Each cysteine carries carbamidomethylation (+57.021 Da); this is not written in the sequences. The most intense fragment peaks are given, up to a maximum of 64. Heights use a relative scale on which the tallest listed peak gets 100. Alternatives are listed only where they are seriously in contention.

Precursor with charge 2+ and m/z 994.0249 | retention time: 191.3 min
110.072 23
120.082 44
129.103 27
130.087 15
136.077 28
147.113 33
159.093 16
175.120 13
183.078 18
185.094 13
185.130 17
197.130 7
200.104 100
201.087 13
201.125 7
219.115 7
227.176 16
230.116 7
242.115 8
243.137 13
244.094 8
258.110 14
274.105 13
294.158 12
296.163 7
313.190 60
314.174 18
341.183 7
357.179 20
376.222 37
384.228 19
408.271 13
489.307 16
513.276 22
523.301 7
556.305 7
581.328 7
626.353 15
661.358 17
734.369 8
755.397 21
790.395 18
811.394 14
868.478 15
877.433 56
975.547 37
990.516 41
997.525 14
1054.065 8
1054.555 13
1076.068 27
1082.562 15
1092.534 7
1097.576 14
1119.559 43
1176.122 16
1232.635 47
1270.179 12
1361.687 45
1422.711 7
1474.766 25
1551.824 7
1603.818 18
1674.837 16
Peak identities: y1 +K (147.113), y3 +TQ (376.222), y4 +I (489.307), y6 +GD (661.358), y7 +E (790.395), y8 +S (877.433), y9 +L (990.516), y10 +E (1119.559), y11 +L (1232.635), y12 +E (1361.687), y13 +L (1474.766), y14 +E (1603.818), y15 +A (1674.837), b2 +AQ (200.104), b3 +L (313.190), b4 +A (384.228), b5 +E (513.276), b6 +L (626.353), b7 +E (755.397), b8 +L (868.478), b9 +E (997.525), y1-H2O (129.103), y1-NH3 (130.087), b2-NH3 (183.078), b3-NH3 (296.163), LA internal (185.130), AE internal (201.087), LS internal (201.125), TQ internal (230.116), EL internal (243.137), SEG internal (274.105), LAE internal (314.174)
Matches:
1) AQLAELELELSEGDITQK (confidence 0.90)
PTMs: none | Molecular formula: C85H143N21O33 | Precursor mass error: +9.8 ppm | Intensity explained: 65% | Backbone bonds with an ion: 14 of 17 | Observed mass: 1986.035 Da

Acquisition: The origin of the sample is Homo sapiens. Conditions of this sample: material: cell line; clinical group: cervical cancer; strain: ME180. Peptide fragmentation: HCD.